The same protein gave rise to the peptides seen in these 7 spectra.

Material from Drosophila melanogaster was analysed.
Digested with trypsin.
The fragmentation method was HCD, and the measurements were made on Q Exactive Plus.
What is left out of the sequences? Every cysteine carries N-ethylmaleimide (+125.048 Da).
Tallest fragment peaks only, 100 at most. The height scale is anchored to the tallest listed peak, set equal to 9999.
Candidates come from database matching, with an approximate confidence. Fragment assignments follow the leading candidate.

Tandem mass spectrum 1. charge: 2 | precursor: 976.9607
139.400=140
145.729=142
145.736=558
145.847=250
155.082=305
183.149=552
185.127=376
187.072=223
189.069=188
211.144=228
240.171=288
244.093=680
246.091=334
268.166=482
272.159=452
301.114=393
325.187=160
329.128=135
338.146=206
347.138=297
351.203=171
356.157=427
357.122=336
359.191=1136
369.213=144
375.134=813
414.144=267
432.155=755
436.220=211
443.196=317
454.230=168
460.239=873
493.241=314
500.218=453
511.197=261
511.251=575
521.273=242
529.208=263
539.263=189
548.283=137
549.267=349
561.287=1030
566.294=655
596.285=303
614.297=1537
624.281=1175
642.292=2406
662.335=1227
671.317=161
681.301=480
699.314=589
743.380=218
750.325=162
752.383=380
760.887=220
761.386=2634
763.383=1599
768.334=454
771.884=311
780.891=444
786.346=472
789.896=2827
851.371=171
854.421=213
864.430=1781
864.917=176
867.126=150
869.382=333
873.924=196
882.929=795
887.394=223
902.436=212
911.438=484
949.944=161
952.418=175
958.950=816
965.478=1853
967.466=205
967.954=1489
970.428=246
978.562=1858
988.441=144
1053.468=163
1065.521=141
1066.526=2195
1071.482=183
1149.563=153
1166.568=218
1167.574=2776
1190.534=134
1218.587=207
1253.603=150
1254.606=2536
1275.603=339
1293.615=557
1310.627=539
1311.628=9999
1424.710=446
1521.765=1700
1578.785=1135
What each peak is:
y1: 185.13
y2: 272.16
y3: 359.19
y4: 460.24
y5: 561.29
y6: 662.34
y7: 763.38
y8: 864.43
y9: 965.48
y10: 1066.53
y11: 1167.57
y12: 1254.61
y13: 1311.63
y14: 1424.71
y15: 1521.77
y15 2+: 761.39
y16: 1578.79
y16 2+: 789.90
y17 2+: 854.42
y18 2+: 882.93
y19 2+: 911.44
b2: 189.07
b3: 246.09
b4: 375.13
b5: 432.16
b6: 529.21
b7: 642.29
b8: 699.31
b9: 786.35
b10: 887.39
b11: 988.44
b13: 1190.53
y11-H2O: 1149.56
y13-H2O: 1293.62
y15-H2O 2+: 752.38
y16-H2O 2+: 780.89
y18-H2O 2+: 873.92
y19-H2O 2+: 902.44
b4-H2O: 357.12
b5-H2O: 414.14
b6-H2O: 511.20
b7-H2O: 624.28
b8-H2O: 681.30
b9-H2O: 768.33
b10-H2O: 869.38
b11-H2O: 970.43
b12-H2O: 1071.48
a4: 347.14
a7: 614.30
a8: 671.32
precursor-H2O 2+: 967.95
internal GP: 155.08
internal PI-CO: 183.15
internal GE: 187.07
internal PI: 211.14
internal GGE: 244.09
internal GPI: 268.17
internal GGEG: 301.11
internal GPIG: 325.19
Candidate: MGGEGPIGSTTTTTTTTSSR(+10.01) [secure, 99%]

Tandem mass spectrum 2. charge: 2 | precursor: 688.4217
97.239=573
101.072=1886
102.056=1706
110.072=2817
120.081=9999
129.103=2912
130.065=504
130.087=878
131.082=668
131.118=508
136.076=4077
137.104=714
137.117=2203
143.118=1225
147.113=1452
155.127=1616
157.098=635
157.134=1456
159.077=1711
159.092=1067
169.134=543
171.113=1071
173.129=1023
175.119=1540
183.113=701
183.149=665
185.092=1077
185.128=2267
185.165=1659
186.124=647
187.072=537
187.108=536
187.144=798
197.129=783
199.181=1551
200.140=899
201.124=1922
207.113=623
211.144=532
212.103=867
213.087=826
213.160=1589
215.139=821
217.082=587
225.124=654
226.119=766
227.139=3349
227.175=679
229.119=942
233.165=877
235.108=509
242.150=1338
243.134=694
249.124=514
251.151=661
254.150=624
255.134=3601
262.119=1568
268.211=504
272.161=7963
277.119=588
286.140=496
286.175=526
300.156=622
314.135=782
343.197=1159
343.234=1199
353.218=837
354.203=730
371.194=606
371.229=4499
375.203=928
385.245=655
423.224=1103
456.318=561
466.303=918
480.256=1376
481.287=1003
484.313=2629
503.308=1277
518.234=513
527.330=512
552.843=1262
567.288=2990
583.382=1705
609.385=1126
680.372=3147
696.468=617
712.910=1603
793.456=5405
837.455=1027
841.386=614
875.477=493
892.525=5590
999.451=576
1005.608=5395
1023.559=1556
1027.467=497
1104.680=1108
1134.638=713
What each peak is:
y1: 185.13
y2: 286.18
y3: 343.20
y4: 480.26
y5: 567.29
y6: 680.37
y7: 793.46
y8: 892.53
y9: 1005.61
y9 2+: 503.31
y10: 1104.68
y10 2+: 552.84
y11 2+: 609.39
b2: 159.08
b3: 272.16
b4: 371.23
b5: 484.31
b6: 583.38
b7: 696.47
b3-H2O: 254.15
b4-H2O: 353.22
b5-H2O: 466.30
a2: 131.08
a4: 343.23
a5: 456.32
immonium H: 110.07
Candidate: SALVLVILSHGTR(+10.01) [secure, 99%]

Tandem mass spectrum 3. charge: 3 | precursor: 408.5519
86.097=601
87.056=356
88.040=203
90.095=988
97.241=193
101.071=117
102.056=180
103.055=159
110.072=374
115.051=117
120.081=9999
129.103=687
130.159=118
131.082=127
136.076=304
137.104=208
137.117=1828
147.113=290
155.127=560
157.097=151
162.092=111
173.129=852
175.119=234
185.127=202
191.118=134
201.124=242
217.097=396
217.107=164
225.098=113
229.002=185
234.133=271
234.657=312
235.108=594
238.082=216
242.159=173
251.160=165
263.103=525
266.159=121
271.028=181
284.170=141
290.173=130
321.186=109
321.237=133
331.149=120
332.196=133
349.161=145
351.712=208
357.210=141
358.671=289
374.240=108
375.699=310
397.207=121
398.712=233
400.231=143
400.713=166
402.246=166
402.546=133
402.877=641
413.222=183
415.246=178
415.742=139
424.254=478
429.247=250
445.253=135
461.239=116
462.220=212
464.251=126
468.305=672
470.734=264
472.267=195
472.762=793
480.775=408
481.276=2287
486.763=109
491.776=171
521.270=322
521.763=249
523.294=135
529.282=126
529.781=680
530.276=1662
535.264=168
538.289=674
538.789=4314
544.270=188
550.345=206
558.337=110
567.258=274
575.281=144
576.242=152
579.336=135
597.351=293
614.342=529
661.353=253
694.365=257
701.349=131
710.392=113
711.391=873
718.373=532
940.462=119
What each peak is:
y1: 155.13
y2: 321.24
y3: 468.31
y3 2+: 234.66
y4: 597.35
y5: 711.39
y6 2+: 424.25
y7 2+: 481.28
y7 3+: 321.19
y8 2+: 538.79
b2: 263.10
b8 2+: 535.26
y1-H2O: 137.12
y4-H2O: 579.34
y4-H2O 2+: 290.17
y5-NH3: 694.37
y6-H2O 2+: 415.25
y6-NH3 2+: 415.74
y7-H2O 2+: 472.27
y7-NH3 2+: 472.76
y8-H2O 2+: 529.78
y8-NH3 2+: 530.28
a2: 235.11
precursor-H2O 3+: 402.55
precursor-NH3 3+: 402.88
internal NK(+8.01): 251.16
immonium N: 87.06
immonium D: 88.04
immonium E: 102.06
immonium F: 120.08
Candidate: FDNK(+8.01)NEFR(+10.01)K(+8.01) [secure, 99%]

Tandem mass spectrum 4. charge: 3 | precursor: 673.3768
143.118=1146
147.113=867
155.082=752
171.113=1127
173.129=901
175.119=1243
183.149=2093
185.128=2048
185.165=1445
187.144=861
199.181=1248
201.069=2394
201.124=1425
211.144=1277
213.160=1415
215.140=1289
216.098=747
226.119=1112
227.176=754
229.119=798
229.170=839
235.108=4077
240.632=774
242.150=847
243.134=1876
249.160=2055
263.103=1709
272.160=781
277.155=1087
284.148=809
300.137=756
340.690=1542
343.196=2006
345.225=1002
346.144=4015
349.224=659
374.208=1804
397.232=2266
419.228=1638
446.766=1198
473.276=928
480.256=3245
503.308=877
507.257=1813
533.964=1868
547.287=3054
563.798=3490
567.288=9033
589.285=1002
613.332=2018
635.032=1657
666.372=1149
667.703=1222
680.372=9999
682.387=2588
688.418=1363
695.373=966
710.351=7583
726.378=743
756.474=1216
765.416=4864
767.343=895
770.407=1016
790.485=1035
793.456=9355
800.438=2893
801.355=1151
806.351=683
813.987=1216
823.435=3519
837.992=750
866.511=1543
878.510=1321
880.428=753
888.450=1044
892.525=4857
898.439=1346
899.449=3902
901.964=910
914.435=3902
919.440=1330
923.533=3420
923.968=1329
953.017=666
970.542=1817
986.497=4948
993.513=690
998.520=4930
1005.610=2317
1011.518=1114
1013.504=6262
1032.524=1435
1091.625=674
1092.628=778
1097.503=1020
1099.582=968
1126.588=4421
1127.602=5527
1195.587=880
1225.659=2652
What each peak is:
y1: 185.13
y3: 343.20
y4: 480.26
y4 2+: 240.63
y5: 567.29
y5 2+: 284.15
y6: 680.37
y6 2+: 340.69
y7: 793.46
y7 2+: 397.23
y8: 892.53
y8 2+: 446.77
y9: 1005.61
y9 2+: 503.31
y13 2+: 688.42
y14 2+: 756.47
y15 2+: 813.99
y16 2+: 878.51
y17 3+: 635.03
b2: 263.10
b7: 801.36
b8: 914.44
b9: 1013.50
b9 2+: 507.26
b10: 1126.59
b10 2+: 563.80
b11: 1225.66
b11 2+: 613.33
a2: 235.11
precursor-NH3 3+: 667.70
internal LS-CO: 173.13
internal LV-CO: 185.17
internal IL-CO: 199.18
internal LS: 201.12
internal LV: 213.16
internal IL: 227.18
internal SAL: 272.16
b10 M+1: 1127.60
Candidate: DFEDK(+8.01)SALVLVILSHGTR(+10.01) [secure, 99%]

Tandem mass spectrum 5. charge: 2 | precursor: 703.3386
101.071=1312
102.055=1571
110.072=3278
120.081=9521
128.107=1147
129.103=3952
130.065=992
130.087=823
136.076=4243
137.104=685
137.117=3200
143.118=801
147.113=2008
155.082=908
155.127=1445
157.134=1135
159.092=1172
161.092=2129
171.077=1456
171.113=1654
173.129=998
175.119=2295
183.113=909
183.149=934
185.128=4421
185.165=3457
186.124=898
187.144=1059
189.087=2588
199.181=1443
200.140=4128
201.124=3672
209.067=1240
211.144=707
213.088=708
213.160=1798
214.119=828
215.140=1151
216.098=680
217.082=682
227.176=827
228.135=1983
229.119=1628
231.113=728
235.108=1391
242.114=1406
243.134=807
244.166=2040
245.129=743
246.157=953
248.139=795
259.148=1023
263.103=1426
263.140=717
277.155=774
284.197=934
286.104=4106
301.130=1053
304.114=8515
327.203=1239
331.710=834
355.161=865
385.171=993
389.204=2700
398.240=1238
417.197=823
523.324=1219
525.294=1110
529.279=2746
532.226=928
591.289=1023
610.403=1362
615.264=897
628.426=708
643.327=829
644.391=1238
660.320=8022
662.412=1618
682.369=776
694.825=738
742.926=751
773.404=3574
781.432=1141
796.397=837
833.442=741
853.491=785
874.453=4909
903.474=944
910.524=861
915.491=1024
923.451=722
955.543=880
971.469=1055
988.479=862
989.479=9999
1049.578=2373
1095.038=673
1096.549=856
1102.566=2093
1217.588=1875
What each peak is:
y1: 185.13
y2: 284.20
y3: 398.24
y4: 529.28
y5: 660.32
y6: 773.40
y7: 874.45
y8: 989.48
y9: 1102.57
y10: 1217.59
b2: 189.09
b3: 304.11
b4: 417.20
b5: 532.23
y8-H2O: 971.47
b2-H2O: 171.08
b3-H2O: 286.10
b6-H2O: 615.26
a2: 161.09
a4: 389.20
precursor-NH3 2+: 694.83
Candidate: TSDIDTIMMNVR(+10.01) [secure, 99%]

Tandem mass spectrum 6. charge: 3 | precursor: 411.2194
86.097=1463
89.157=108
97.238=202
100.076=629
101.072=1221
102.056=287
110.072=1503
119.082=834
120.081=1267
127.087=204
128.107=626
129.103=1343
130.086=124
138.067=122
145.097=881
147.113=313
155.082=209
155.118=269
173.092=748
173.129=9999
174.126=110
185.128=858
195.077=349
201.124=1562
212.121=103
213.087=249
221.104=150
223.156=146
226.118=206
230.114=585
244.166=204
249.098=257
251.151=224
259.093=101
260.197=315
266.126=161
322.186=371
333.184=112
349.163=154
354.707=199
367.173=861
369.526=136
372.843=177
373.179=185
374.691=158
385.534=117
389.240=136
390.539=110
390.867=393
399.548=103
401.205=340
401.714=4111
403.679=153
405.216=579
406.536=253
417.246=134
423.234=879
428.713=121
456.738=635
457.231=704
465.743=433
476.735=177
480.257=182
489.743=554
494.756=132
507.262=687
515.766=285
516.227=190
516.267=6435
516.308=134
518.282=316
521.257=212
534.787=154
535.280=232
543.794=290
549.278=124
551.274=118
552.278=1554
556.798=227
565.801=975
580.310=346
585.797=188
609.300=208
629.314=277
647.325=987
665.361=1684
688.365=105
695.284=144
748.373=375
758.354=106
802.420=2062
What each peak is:
y1: 185.13
y2: 322.19
y3: 423.23
y3 2+: 212.12
y4: 552.28
y5: 665.36
y5 2+: 333.18
y6: 802.42
y6 2+: 401.71
y7 2+: 465.74
y8 2+: 516.27
y9 2+: 565.80
b2: 201.12
b7 2+: 405.22
y7-H2O 2+: 456.74
y7-NH3 2+: 457.23
y8-H2O 2+: 507.26
y9-H2O 2+: 556.80
b5-H2O: 549.28
a2: 173.13
internal HL-CO: 223.16
internal TQ: 230.11
internal HL: 251.15
internal QH: 266.13
internal TQH-H2O: 349.16
internal TQH: 367.17
internal TQHL: 480.26
immonium L/I: 86.10
immonium Q: 101.07
immonium E: 102.06
immonium H: 110.07
Candidate: TVTQHLETHR(+10.01) [secure, 99%]

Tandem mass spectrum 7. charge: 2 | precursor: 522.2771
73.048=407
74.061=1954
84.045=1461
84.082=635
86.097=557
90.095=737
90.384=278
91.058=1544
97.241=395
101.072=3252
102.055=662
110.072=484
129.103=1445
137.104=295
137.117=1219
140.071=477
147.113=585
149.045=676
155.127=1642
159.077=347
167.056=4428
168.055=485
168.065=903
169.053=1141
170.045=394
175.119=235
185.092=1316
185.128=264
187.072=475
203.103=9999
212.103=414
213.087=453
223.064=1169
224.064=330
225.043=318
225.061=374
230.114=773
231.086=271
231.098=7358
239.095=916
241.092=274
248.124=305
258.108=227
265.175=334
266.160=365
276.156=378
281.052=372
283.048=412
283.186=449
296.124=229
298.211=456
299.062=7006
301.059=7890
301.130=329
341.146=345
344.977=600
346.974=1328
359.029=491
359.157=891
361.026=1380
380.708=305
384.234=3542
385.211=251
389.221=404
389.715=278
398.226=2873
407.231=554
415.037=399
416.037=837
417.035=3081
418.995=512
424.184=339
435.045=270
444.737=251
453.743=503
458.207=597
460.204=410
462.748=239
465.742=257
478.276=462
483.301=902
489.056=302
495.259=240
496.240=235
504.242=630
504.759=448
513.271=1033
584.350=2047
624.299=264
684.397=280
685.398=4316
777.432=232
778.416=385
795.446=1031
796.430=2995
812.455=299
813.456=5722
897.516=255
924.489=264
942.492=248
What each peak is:
y1: 155.13
y2: 283.19
y3: 384.23
y4: 483.30
y5: 584.35
y6: 685.40
y7: 813.46
y7 2+: 407.23
y8: 942.49
b2: 231.10
b3: 359.16
b4: 460.20
y1-H2O: 137.12
y2-H2O: 265.18
y2-NH3: 266.16
y7-H2O: 795.45
y7-NH3: 796.43
y7-H2O 2+: 398.23
y8-H2O: 924.49
y8-H2O 2+: 462.75
b2-H2O: 213.09
b3-H2O: 341.15
a1: 74.06
a2: 203.10
precursor-H2O 2+: 513.27
internal QT-H2O: 212.10
internal QT: 230.11
internal EQ: 258.11
immonium E-H2O: 84.05
immonium Q: 101.07
immonium E: 102.06
Candidate: TEQTTVTQK(+8.01) [secure, 99%]

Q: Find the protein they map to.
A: DREAM (Strica, Q7KHK9).

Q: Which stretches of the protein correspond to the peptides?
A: MGGEGPIGSTTTTTTTTSSR (95-114), TEQTTVTQK (148-156), TVTQHLETHR (160-169), FDNKNEFRK (323-331), DFEDKSALVLVILSHGTR (373-390), SALVLVILSHGTR (378-390), TSDIDTIMMNVR (487-498).

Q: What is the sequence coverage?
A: Sequence coverage is 15% (78 of 527 residues).